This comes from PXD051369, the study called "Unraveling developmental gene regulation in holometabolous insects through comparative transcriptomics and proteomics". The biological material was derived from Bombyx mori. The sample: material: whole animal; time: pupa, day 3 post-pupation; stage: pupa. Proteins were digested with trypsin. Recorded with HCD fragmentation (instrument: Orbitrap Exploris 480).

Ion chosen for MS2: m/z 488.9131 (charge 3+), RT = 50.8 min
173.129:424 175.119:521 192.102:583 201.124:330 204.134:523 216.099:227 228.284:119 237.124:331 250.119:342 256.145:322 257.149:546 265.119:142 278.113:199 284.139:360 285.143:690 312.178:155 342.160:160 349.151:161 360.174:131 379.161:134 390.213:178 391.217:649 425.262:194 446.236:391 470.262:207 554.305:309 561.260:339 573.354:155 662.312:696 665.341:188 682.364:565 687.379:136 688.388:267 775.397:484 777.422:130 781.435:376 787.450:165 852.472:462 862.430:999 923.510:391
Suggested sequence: YTNYAAVQELHR
Confidence: high
PTMs: none
Molecular formula: C65H97N19O20
Explained intensity: 35%
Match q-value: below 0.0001
Residues the ladder does not order: Y1-T2
What each peak is:
  391.217 y6++
  682.364 y5
  175.119 y1
  852.472 y7
  923.510 y8
  781.435 y6
  237.124 a2
  554.305 y4
  470.262 int(VQEL)
  425.262 y3
  665.341 y5-NH3
  349.151 int(NYA)
  312.178 y2
  265.119 b2
  379.161 b3